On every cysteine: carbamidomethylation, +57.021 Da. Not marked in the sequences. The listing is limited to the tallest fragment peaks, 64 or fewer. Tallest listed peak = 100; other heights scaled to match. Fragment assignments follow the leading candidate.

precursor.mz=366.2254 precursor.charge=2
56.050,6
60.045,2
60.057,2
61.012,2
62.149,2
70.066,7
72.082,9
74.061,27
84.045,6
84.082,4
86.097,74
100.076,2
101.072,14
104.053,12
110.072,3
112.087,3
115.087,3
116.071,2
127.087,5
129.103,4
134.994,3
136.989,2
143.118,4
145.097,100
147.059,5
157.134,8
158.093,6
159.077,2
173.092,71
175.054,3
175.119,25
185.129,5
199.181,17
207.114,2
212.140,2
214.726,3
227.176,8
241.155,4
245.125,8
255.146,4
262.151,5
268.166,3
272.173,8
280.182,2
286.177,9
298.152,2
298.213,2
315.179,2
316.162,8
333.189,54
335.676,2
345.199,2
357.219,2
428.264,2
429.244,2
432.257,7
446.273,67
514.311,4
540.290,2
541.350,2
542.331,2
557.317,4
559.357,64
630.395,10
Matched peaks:
- 60.045: immonium S
- 74.061: a1
- 86.097: immonium L/I
- 112.087: immonium R-NH3
- 145.097: a2
- 157.134: int. AL-CO
- 158.093: y1-NH3
- 159.077: int. AS
- 173.092: b2
- 175.119: y1
- 185.129: int. AL
- 199.181: int. LL-CO
- 227.176: int. LL
- 245.125: y2-NH3
- 262.151: y2
- 268.166: b3-H2O
- 280.182: y5++
- 286.177: b3
- 298.213: int. ALL
- 315.179: y3-H2O
- 316.162: y3-NH3
- 333.189: y3
- 357.219: p-H2O++
- 428.264: y4-H2O
- 429.244: y4-NH3
- 446.273: y4
- 541.350: y5-H2O
- 542.331: y5-NH3
- 559.357: y5
- 630.395: y6
Sequence: TALLASR - 99%
Monoisotopic mass: 730.4337 Da | Precursor error: +3.4 ppm | Intensity explained: 81% | Backbone bonds with an ion: 6 of 6 | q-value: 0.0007

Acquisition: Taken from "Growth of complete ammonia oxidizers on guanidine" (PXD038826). This one is from Candidatus Nitrospira inopinata. Digestion: trypsin. The fragmentation method was HCD, and the measurements were made on Q Exactive HF.